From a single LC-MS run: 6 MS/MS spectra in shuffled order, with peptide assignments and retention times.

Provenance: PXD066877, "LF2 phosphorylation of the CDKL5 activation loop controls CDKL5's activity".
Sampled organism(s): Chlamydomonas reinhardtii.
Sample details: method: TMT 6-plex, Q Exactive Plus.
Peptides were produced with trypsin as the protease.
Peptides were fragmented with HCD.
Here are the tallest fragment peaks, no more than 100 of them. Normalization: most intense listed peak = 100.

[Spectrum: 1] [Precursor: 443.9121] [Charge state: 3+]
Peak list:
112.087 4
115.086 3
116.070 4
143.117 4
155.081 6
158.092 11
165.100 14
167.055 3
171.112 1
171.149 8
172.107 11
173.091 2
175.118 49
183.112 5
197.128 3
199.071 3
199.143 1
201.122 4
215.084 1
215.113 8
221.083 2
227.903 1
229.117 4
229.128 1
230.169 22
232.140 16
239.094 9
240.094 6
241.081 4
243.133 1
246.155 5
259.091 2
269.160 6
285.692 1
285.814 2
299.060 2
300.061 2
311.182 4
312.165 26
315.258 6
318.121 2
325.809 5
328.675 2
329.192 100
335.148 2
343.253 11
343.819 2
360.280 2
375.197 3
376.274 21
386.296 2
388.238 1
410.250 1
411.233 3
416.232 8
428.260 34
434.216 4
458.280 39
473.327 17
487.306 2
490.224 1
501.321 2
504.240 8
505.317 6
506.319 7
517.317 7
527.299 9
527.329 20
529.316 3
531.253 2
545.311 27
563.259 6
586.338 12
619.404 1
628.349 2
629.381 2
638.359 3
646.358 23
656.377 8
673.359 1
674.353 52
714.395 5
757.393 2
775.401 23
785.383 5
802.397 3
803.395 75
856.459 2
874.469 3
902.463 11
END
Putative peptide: (tmt)-LDSEEVVPGR
Assignment confidence: confident, 99%
Alternative assignments: none in contention
Annotated peaks: imm R-NH3 at 112.087 | int. PG at 155.081 | y1-NH3 at 158.092 | y3^2 at 165.100 | int. VV-CO at 171.149 | y1 at 175.118 | int. VP at 197.128 | int. VV at 199.143 | int. EV-CO at 201.122 | y2-NH3 at 215.113 | int. EV at 229.117 | whole tag at 230.169 | y2 at 232.140 | int. EE-H2O at 241.081 | int. EE at 259.091 | y3-H2O at 311.182 | y3-NH3 at 312.165 | a1 at 315.258 | y3 at 329.192 | b1 at 343.253 | y4-H2O at 410.250 | y4-NH3 at 411.233 | y4 at 428.260 | b2 at 458.280 | a3 at 517.317 | b3-H2O at 527.299 | y5 at 527.329 | b3 at 545.311 | y6-H2O at 638.359 | a4 at 646.358 | b4 at 674.353 | a5 at 775.401 | b5-H2O at 785.383 | b5 at 803.395 | a6 at 874.469 | b6 at 902.463
Elution time: 212.6 minutes

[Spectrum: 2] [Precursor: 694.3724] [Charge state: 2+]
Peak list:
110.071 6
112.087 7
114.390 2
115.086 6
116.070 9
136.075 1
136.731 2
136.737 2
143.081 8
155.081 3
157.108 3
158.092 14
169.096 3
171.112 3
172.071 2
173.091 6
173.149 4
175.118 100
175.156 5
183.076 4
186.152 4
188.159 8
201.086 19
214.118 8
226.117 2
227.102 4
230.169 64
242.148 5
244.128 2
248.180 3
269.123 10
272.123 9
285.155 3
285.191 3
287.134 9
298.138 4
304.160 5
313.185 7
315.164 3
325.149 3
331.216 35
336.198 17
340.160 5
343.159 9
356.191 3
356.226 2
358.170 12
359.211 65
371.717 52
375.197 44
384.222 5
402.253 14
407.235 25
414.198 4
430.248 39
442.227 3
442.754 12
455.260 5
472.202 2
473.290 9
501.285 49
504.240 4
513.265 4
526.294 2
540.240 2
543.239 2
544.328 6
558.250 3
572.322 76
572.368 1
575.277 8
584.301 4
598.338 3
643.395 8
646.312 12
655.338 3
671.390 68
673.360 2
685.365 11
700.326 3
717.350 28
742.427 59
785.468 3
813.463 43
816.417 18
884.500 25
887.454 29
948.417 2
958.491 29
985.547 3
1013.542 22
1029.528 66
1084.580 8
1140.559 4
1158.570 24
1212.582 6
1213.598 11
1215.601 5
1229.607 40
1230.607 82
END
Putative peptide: (tmt)-EAAAVAAAEAER
Assignment confidence: confident, 99%
Alternative assignments: none in contention
Annotated peaks: imm R-NH3 at 112.087 | int. AA-CO at 115.086 | int. AA at 143.081 | y1-H2O at 157.108 | y1-NH3 at 158.092 | int. AV at 171.112 | int. AE-CO at 173.091 | y1 at 175.118 | int. AE-H2O at 183.076 | int. AE at 201.086 | int. AAA at 214.118 | whole tag at 230.169 | int. AAV at 242.148 | int. AAE at 272.123 | y2-NH3 at 287.134 | y2 at 304.160 | int. AAAV at 313.185 | a1 at 331.216 | int. AAAE at 343.159 | y3-NH3 at 358.170 | b1 at 359.211 | y3 at 375.197 | a2 at 402.253 | b2 at 430.248 | a3 at 473.290 | b3 at 501.285 | y4 at 504.240 | a4 at 544.328 | y5-NH3 at 558.250 | b4 at 572.322 | y5 at 575.277 | a5 at 643.395 | y6 at 646.312 | b5 at 671.390 | precursor-H2O^2 at 685.365 | y7-NH3 at 700.326 | y7 at 717.350 | b6 at 742.427 | a7 at 785.468 | b7 at 813.463 | y8 at 816.417 | b8 at 884.500 | y9 at 887.454 | y10 at 958.491 | a9 at 985.547 | b9 at 1013.542 | y11 at 1029.528 | b10 at 1084.580
Elution time: 208.7 minutes

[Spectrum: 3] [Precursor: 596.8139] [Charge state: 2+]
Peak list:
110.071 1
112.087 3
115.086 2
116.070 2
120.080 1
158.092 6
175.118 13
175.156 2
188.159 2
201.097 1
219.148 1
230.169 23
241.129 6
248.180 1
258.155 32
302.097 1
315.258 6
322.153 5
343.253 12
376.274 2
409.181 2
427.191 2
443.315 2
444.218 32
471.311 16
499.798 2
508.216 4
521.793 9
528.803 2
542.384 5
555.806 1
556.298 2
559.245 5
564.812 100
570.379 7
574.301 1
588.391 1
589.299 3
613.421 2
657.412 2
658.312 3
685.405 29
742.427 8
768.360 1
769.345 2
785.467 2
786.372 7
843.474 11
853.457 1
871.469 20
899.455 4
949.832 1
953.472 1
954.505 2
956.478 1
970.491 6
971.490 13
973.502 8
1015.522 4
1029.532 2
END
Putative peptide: (tmt)-LQVDGEM(ox)R
Assignment confidence: confident, 99%
Alternative assignments: none in contention
Annotated peaks: imm R-NH3 at 112.087 | y1-NH3 at 158.092 | y1 at 175.118 | whole tag at 230.169 | y2-CH4SO at 258.155 | int. DGE at 302.097 | a1 at 315.258 | y2 at 322.153 | b1 at 343.253 | a2 at 443.315 | y4-CH4SO at 444.218 | b2 at 471.311 | y4 at 508.216 | a3 at 542.384 | y5-CH4SO at 559.245 | precursor-CH4SO^2 at 564.812 | b3 at 570.379 | a4 at 657.412 | y6-CH4SO at 658.312 | b4 at 685.405 | b5 at 742.427 | y7-CH4SO at 786.372 | a6 at 843.474 | b6-H2O at 853.457 | b6 at 871.469 | b7-CH4SO at 954.505
Elution time: 162.8 minutes

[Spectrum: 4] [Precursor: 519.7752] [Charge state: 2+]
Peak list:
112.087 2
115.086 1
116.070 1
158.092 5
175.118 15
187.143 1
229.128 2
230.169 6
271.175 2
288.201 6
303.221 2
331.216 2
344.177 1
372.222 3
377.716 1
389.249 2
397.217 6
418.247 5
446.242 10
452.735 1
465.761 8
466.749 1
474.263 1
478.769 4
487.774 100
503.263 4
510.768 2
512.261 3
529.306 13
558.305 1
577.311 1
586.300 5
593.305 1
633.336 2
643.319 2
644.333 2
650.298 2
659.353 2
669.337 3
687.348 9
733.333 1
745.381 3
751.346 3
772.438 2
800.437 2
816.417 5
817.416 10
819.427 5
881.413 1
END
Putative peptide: (tmt)-TDGM(ox)TLR
Assignment confidence: confident, 99%
Alternative assignments: none in contention
Annotated peaks: imm R-NH3 at 112.087 | y1-NH3 at 158.092 | y1 at 175.118 | whole tag at 230.169 | y2-NH3 at 271.175 | y2 at 288.201 | a1 at 303.221 | b1 at 331.216 | y3-NH3 at 372.222 | y3 at 389.249 | a2 at 418.247 | b2 at 446.242 | precursor-CH4SO^2 at 487.774 | b3 at 503.263 | precursor-H2O^2 at 510.768 | y5-CH4SO at 529.306 | b4-CH4SO at 586.300 | y5 at 593.305 | y6-CH4SO at 644.333 | b4 at 650.298 | b5-CH4SO at 687.348 | b5-H2O at 733.333 | b5 at 751.346
Elution time: 114.8 minutes

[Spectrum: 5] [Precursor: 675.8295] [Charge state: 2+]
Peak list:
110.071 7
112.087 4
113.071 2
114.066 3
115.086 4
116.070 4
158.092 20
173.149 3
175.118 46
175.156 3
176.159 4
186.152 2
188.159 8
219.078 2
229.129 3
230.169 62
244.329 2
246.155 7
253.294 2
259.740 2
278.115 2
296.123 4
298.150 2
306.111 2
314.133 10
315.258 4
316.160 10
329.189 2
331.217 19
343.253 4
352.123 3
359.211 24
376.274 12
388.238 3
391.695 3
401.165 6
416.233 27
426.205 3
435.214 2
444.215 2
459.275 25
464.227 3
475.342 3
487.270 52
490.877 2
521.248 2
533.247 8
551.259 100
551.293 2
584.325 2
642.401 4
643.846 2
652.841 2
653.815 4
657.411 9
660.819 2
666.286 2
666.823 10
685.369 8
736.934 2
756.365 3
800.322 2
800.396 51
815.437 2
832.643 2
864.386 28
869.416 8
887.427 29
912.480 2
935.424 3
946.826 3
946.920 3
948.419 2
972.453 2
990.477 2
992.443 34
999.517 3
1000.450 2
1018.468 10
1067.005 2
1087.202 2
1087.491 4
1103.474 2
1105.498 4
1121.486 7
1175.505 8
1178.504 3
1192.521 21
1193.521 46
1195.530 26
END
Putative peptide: (tmt)-EGAPTDSMSAR
Assignment confidence: confident, 99%
Alternative assignments: none in contention
Annotated peaks: imm R-NH3 at 112.087 | y1-NH3 at 158.092 | y1 at 175.118 | int. SM at 219.078 | y2-NH3 at 229.129 | whole tag at 230.169 | y2 at 246.155 | int. PTD-H2O at 296.123 | int. SMS at 306.111 | int. PTD at 314.133 | y3-NH3 at 316.160 | a1 at 331.217 | b1 at 359.211 | a2 at 388.238 | int. PTDS at 401.165 | b2 at 416.233 | a3 at 459.275 | y4 at 464.227 | b3 at 487.270 | y5-H2O at 533.247 | y5 at 551.259 | b4 at 584.325 | y6 at 666.286 | precursor-H2O^2 at 666.823 | b5 at 685.369 | b6 at 800.396 | y8 at 864.386 | b7-H2O at 869.416 | b7 at 887.427 | y9 at 935.424 | a8 at 990.477 | y10 at 992.443 | b8-H2O at 1000.450 | b8 at 1018.468 | b9-H2O at 1087.491 | b9 at 1105.498
Elution time: 141.4 minutes

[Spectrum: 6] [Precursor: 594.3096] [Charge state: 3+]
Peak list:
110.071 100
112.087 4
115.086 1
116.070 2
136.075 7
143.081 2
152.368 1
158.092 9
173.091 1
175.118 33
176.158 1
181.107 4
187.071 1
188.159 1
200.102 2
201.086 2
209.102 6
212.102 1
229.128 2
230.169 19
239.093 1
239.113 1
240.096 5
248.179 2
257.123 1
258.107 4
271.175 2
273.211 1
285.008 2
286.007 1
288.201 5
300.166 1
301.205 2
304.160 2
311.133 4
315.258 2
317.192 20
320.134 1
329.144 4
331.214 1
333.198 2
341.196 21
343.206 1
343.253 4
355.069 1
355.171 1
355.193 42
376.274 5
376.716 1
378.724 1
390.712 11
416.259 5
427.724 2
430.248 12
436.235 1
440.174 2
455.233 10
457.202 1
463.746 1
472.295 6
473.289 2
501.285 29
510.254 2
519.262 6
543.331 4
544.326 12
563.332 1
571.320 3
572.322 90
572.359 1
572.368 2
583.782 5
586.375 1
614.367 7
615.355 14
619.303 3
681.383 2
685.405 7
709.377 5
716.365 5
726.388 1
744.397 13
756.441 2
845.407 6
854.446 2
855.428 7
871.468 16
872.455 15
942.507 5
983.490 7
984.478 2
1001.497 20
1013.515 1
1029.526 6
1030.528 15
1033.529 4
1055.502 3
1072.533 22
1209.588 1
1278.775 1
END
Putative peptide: (tmt)-AEAAHAEQEAQQLR
Assignment confidence: confident, 99%
Alternative assignments: none in contention
Annotated peaks: imm H at 110.071 | imm R-NH3 at 112.087 | int. AA-CO at 115.086 | int. AA at 143.081 | y1-NH3 at 158.092 | int. EA-CO at 173.091 | y1 at 175.118 | int. AH-CO at 181.107 | int. AQ at 200.102 | int. EA at 201.086 | int. AH at 209.102 | int. QQ-CO at 229.128 | whole tag at 230.169 | int. EQ-H2O at 240.096 | int. QQ at 257.123 | int. EQ at 258.107 | y2-NH3 at 271.175 | a1 at 273.211 | y2 at 288.201 | b1 at 301.205 | int. AEQ-H2O at 311.133 | int. AEQ at 329.144 | b5^2 at 355.193 | b6^2 at 390.712 | y3 at 416.259 | y7-H2O^2 at 427.724 | b2 at 430.248 | b7^2 at 455.233 | int. QEAQ at 457.202 | a3 at 473.289 | b3 at 501.285 | b8-H2O^2 at 510.254 | b8^2 at 519.262 | a4 at 544.326 | b4 at 572.322 | b9^2 at 583.782 | y5 at 615.355 | b10^2 at 619.303 | a5 at 681.383 | b5 at 709.377 | y6-H2O at 726.388 | y6 at 744.397 | y7-H2O at 854.446 | y7-NH3 at 855.428 | y7 at 872.455 | y8-H2O at 983.490 | y8-NH3 at 984.478 | y8 at 1001.497 | y9-NH3 at 1055.502 | y9 at 1072.533 | y10 at 1209.588
Another precursor seems to contribute: (tmt)-LEAAAADAAR, charge 2, m/z 594.33; its peaks: y3 at 317.192 | b2 at 472.295 | b3 at 543.331 | b4 at 614.367 | b5 at 685.405 | y8 at 716.365 | b6 at 756.441 | y9 at 845.407 | b7 at 871.468 | b8 at 942.507
Elution time: 190.4 minutes